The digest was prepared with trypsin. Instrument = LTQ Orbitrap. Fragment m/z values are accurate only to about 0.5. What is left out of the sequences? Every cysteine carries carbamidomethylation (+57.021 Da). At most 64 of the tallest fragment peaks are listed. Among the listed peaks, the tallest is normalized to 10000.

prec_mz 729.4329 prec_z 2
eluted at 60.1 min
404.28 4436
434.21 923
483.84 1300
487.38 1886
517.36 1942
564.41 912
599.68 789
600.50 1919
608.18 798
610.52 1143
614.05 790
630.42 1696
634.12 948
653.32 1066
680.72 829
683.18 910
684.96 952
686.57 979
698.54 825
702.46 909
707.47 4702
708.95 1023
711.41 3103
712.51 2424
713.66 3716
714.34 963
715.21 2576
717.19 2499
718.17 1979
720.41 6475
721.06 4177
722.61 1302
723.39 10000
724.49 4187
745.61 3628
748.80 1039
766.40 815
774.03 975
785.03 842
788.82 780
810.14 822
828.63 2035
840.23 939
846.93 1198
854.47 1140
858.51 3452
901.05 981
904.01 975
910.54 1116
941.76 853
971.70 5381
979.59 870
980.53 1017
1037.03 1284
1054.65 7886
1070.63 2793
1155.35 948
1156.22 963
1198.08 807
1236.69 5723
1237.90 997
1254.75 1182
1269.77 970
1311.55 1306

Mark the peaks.
404.28 (y4), 517.36 (y5), 630.42 (y6), 745.61 (y7), 858.51 (y8), 971.70 (y9), 1070.63 (y10), 599.68 (y11^2), 1269.77 (y12), 487.38 (b5), 600.50 (b6), 713.66 (b7), 828.63 (b8), 941.76 (b9), 1054.65 (b10), 1254.75 (b12), 1236.69 (b12-H2O), 720.41 (parent-H2O^2)

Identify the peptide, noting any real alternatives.
* TSAQVILDLITVGK - 99%

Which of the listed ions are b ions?
b5, b6, b7, b8, b9, b10 and b12.

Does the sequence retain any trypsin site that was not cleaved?
There are none.

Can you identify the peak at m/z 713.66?
m/z 713.66 is labelled b7, which refers to the first 7 residues (TSAQVIL), charge 1+.